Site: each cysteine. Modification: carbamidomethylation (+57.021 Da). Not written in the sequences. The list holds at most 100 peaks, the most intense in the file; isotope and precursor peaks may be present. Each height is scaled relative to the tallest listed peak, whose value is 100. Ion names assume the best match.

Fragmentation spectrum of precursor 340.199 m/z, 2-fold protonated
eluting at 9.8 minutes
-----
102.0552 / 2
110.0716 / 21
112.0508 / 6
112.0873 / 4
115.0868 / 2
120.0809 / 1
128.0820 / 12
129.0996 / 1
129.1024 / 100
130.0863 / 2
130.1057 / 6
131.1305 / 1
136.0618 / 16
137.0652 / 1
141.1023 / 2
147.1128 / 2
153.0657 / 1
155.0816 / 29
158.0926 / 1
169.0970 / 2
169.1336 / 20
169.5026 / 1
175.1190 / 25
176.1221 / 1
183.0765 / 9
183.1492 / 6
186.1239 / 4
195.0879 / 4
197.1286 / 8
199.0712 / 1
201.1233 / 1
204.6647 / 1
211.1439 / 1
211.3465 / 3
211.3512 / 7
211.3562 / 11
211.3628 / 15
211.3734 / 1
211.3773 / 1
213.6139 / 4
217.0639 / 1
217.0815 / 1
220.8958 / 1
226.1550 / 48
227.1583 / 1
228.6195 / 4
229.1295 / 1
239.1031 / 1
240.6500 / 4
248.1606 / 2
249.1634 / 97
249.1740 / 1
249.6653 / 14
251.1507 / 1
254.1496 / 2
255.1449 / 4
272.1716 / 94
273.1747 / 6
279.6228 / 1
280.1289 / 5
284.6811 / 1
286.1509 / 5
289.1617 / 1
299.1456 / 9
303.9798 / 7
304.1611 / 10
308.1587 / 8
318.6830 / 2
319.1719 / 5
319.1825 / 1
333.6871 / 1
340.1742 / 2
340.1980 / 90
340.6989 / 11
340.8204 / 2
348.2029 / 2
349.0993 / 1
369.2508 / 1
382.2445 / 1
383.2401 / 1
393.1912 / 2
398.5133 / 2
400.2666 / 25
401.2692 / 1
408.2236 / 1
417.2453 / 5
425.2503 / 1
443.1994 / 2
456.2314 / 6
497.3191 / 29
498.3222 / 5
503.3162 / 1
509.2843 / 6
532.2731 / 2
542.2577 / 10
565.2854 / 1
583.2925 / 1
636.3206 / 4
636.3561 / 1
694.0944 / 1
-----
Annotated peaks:
112.0873	imm R-NH3
155.0816	b2
158.0926	y1-NH3
175.1190	y1
176.1221	y1 isotope
226.1550	a3
227.1583	a3 isotope
254.1496	b3
255.1449	y2-NH3
272.1716	y2
273.1747	y2 isotope
340.1980	p++
340.6989	p++ isotope
408.2236	b5
Match: GPVPGPR, 55%
Precursor neutral mass: 678.383 Da

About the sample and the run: The sample analysed here came from Mus musculus. The sample: material: brain hemisphere dissociated cells; genotype: wild type (R6/2 littermate); treatment: not cross-linked; extract: oligo(dT) pull-down of RNA-bound peptides; method: Q Exactive HF, C18 nanoLC, DDA. For digestion, trypsin was used. Fragmentation mode: HCD.